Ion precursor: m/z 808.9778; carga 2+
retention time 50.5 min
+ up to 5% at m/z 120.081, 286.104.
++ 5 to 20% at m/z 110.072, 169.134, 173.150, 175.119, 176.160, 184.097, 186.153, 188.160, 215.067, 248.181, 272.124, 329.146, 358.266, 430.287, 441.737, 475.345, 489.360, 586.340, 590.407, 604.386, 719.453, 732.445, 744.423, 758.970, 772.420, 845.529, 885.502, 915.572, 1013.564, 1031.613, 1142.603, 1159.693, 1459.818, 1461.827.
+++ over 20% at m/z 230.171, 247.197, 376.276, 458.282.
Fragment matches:
- y1 +K[TMT6plex], 376.28
- y2 +V, 475.35
- y3 +E, 604.39
- y4 +Q, 732.45
- y5 +L, 845.53
- y6 +W, 1031.61
- b1 +[TMT6plex]-K[Succinyl], 458.28
- b2 +Q, 586.34
- b3 +W, 772.42
- b4 +L, 885.50
- b5 +Q, 1013.56
- b6 +E, 1142.60
- y1-H2O, 358.27
- a1, 430.29
- a3, 744.42
- intact tag, 230.17
Peptide: [TMT6plex]-K[Succinyl]QWLQEVK[TMT6plex], probability 90%
Modifications: a TMT 6/10/11-plex tag on the N-terminus, succinylation on K1 and a TMT 6/10/11-plex tag on K8
Molecular formula: C69[13C]8H123N15[15N]2O20
Calculated mass: 1615.9339 Da
Bonds covered: 7 of 7
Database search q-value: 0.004
Taxon: Mus musculus
Neutral mass: 1615.941 Da
Order taken from the database: none

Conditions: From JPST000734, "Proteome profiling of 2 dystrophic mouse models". Origin (species): Mus musculus. Experimental condition: strain: C57BL/6 background; material: tibialis anterior muscle; health: mixed: healthy and Duchenne muscular dystrophy models; time: 16 weeks of age; multiplexed genotypes: wild type, mdx, mdx52 (3 mice each); fraction: IEF fraction 53. The enzyme used for digestion was trypsin. MS instrument: Q Exactive | fragmentation: HCD.